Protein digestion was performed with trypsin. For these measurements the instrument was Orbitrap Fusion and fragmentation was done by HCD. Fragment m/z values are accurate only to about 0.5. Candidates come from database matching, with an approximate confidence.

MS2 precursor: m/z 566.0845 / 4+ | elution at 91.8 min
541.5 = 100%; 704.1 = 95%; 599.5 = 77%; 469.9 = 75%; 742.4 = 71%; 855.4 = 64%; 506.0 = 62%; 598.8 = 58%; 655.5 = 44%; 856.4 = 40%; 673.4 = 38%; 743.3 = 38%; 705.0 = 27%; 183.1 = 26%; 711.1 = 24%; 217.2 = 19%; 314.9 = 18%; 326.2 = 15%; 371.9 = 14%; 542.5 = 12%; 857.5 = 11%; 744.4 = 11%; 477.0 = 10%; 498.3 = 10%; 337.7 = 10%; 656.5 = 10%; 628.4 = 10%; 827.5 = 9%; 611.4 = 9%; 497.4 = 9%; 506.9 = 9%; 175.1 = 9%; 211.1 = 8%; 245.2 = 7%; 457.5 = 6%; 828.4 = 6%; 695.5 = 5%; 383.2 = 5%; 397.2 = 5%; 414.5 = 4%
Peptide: MLIRVEIPIDAPGIDALLRR [99%]
Mods: none
Formula: C101H177N29O27S
Explained intensity: 67%
Neutral mass: 2260.309 Da
Order taken from the database: M1-L2, I3-E6, G13-D15, A16-R19
Matched peaks:
175.1: y1
628.4: y5
314.9: y5++
457.5: y8++
506.0: y9++
541.5: y10++
598.8: y11++
655.5: y12++
704.1: y13++
469.9: y13+++
673.4: y18+++
245.2: b2
742.4: b6
371.9: b6++
855.4: b7
477.0: b8++
611.4: y5-NH3
217.2: a2
827.5: a7